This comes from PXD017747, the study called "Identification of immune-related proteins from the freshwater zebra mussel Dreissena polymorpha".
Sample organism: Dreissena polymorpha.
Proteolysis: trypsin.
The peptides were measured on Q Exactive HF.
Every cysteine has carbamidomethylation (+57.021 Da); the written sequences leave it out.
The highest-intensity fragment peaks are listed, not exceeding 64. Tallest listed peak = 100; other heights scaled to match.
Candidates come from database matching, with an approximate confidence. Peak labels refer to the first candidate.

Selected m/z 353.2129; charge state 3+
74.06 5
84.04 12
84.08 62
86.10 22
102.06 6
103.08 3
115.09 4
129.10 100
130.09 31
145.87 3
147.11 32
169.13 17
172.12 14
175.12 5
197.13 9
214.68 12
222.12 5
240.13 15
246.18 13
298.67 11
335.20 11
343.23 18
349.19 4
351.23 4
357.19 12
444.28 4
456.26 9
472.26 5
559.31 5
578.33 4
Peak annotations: y(1) +K = 147.11, y(1)^2 = 74.06, y(2) +V = 246.18, y(3) +P = 343.23, y(3)^2 = 172.12, y(4) +T = 444.28, y(5) +D = 559.31, b(8)^2 = 456.26, y(1)-18 = 129.10, y(1)-17 = 130.09, y(6)-18^2 = 335.20, b(2)-18 = 240.13, b(5)-18^2 = 298.67, b(6)-18^2 = 349.19, a(1) = 102.06, int. PV-28 = 169.13, int. PV = 197.13, imm E-18 = 84.04, imm K-17 = 84.08, imm L/I = 86.10
Ranked matches:
- EKLKDTPVK (99%)
Modified residues: none
Formula: C47H84N12O15
Share of listed intensity explained: 87%
Bond coverage: 5 of 8
Precursor neutral mass: 1056.617 Da
Order not fixed by the main ion series: E1-K4